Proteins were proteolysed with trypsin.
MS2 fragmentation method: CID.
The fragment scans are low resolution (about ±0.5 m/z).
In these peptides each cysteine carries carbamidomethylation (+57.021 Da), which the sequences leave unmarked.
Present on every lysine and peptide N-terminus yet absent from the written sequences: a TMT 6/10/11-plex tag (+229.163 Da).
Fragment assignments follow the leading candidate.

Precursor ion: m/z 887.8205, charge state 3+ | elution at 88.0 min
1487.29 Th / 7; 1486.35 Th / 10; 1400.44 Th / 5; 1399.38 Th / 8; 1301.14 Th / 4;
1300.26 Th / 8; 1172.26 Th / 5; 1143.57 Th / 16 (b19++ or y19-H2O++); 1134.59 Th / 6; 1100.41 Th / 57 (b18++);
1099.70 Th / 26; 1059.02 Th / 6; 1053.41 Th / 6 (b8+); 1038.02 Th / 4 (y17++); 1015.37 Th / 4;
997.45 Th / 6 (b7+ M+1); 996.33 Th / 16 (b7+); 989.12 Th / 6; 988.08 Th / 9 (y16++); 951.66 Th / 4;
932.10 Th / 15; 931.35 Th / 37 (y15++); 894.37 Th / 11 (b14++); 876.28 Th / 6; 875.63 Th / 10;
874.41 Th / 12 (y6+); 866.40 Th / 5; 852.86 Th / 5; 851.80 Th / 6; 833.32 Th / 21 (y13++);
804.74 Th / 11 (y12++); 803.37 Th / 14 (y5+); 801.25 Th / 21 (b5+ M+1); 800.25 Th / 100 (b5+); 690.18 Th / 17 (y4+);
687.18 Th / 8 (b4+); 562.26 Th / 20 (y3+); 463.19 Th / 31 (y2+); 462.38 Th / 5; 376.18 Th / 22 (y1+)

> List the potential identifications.
QVMVIPVGPACENYALQVSK - secure

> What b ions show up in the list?
b4, b5, b7, b8, b14 and b18.